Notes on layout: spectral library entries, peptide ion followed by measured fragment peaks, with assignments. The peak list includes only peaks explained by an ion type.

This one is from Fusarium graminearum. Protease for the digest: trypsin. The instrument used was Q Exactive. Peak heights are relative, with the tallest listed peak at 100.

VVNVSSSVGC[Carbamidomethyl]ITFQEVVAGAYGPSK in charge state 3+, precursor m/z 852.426
m/z: 199.145 intensity: 12 annotation: b(2)
m/z: 228.135 intensity: 13 annotation: int(VAG)
m/z: 299.173 intensity: 18 annotation: int(VAGA)
m/z: 313.187 intensity: 74 annotation: b(3)
m/z: 331.198 intensity: 22 annotation: y(3)
m/z: 388.220 intensity: 67 annotation: y(4)
m/z: 551.285 intensity: 52 annotation: y(5)
m/z: 622.326 intensity: 26 annotation: y(6)
m/z: 656.330 intensity: 25 annotation: b(7)-NH3
m/z: 679.337 intensity: 78 annotation: y(7)
m/z: 750.382 intensity: 100 annotation: y(8)
m/z: 849.450 intensity: 80 annotation: y(9)
m/z: 948.514 intensity: 56 annotation: y(10)
m/z: 1077.564 intensity: 47 annotation: y(11)
m/z: 1205.615 intensity: 40 annotation: y(12)
m/z: 1453.759 intensity: 19 annotation: y(14)
Estimated probability: 0.90